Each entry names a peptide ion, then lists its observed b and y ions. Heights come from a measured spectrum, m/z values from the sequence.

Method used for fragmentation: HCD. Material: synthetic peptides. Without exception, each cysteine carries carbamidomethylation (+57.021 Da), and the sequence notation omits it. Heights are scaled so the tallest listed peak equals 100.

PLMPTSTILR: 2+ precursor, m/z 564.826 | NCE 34
175.119	10	y1
211.144	63	b2
288.203	2	y2
342.185	5	b3
394.237	9	y7^2
401.287	1	y3
459.758	2	y8^2
502.335	1	y4
589.367	4	y5
690.414	8	y6
787.467	100	y7
918.508	40	y8
1031.592	12	y9

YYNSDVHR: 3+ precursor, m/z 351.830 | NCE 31
156.593	24	y2^2
175.119	65	y1
206.127	43	y3^2
263.640	7	y4^2
307.156	30	y5^2
312.178	73	y2
327.134	11	b2
364.178	39	y6^2
411.246	59	y3
441.177	4	b3
445.709	28	y7^2
526.273	52	y4
528.209	1	b4
613.305	100	y5
643.236	5	b5
727.348	47	y6

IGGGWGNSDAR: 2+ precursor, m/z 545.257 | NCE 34
171.113	19	b2
175.119	44	y1
228.134	8	b3
246.156	45	y2
285.156	6	b4
431.694	3	y8^2
448.215	12	y4
460.204	5	y9^2
471.235	10	b5
488.715	4	y10^2
528.257	4	b6
562.258	12	y5
619.279	71	y6
805.359	18	y7
862.380	16	y8
919.402	30	y9
976.423	100	y10

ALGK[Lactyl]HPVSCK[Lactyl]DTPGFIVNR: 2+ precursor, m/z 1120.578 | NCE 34
175.119	23	y1
185.128	19	b2
242.150	5	b3
289.162	9	y2
388.230	11	y3
442.266	25	b4
501.314	12	y4
579.325	98	b5
676.378	14	b6
775.446	15	b7
802.457	54	y7
903.505	100	y8
1018.532	20	y9
1218.648	16	y10

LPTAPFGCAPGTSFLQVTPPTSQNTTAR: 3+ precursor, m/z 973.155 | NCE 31
175.119	4	y1
211.144	1	b2
383.229	11	b4
480.282	1	b5
536.773	78	y10^2
627.350	6	b6
684.372	4	b7
844.402	17	b8
878.433	4	y8
915.439	29	b9
975.485	7	y9
1072.538	100	y10
1170.561	2	b12
1173.586	27	y11
1257.593	1	b13
1272.654	10	y12
1404.662	4	b14
1513.797	1	y14
1517.746	3	b15
1744.873	7	b17

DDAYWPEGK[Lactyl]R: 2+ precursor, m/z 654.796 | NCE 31
175.119	32	y1
231.061	22	b2
302.098	63	b3
329.680	4	y5^2
375.235	9	y2
432.257	12	y3
465.162	6	b4
561.299	4	y4
597.283	3	y9^2
651.241	4	b5
658.352	100	y5
748.294	1	b6
844.431	33	y6
1007.495	7	y7
1078.532	1	y8

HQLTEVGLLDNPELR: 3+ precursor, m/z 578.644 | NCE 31
175.119	39	y1
257.653	9	y4^2
266.125	15	b2
288.203	28	y2
314.674	3	y5^2
354.687	6	b6^2
372.188	5	y6^2
379.209	16	b3
383.198	20	b7^2
417.246	4	y3
480.257	9	b4
485.272	1	y8^2
514.298	60	y4
563.317	1	y10^2
609.299	38	b5
627.838	1	y11^2
628.341	58	y5
678.362	3	y12^2
708.367	10	b6
743.368	100	y6
765.389	82	b7
856.452	65	y7
878.473	51	b8
969.536	11	y8
991.557	2	b9
1026.558	13	y9
1106.584	3	b10

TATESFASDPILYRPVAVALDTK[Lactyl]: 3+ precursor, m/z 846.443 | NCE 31
110.071	5	y1^2
173.092	92	b2
274.140	32	b3
403.182	12	b4
490.214	9	b5
637.283	2	b6
718.398	3	y6
789.435	17	y7
795.352	2	b8
871.988	20	y15^2
888.504	19	y8
915.504	70	y16^2
951.023	100	y17^2
995.518	3	b19^2
1007.432	1	b10
1024.557	34	y18^2
1068.073	66	y19^2
1132.594	16	y20^2
1183.118	21	y21^2
1218.636	4	y22^2
1417.805	1	y12

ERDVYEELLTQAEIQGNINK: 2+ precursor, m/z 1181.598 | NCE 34
147.113	21	y1
261.156	100	y2
286.151	13	b2
374.240	29	y3
401.178	35	b3
488.283	18	y4
500.246	15	b4
545.304	57	y5
624.809	11	b10^2
663.310	13	b5
673.363	32	y6
688.838	6	b11^2
724.357	14	b12^2
786.447	22	y7
792.352	35	b6
915.489	12	y8
921.395	73	b7
986.527	15	y9
1034.479	65	b8
1114.585	9	y10
1147.563	77	b9
1215.633	13	y11
1248.611	30	b10
1328.717	8	y12
1376.669	34	b11
1447.706	29	b12
1576.749	76	b13
1689.833	20	b14
1817.892	16	b15
1988.956	11	b17

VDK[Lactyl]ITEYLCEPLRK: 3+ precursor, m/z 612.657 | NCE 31
147.113	81	y1
208.113	8	b3^2
215.103	22	b2
257.179	19	y4^2
303.214	3	y2
415.219	100	b3
416.298	2	y3
461.232	12	b7^2
513.351	82	y4
528.303	22	b4
642.393	29	y5
758.393	6	b6
802.424	1	y6
845.429	5	b13^2
868.948	20	y13^2
921.456	4	b7
1323.614	1	b10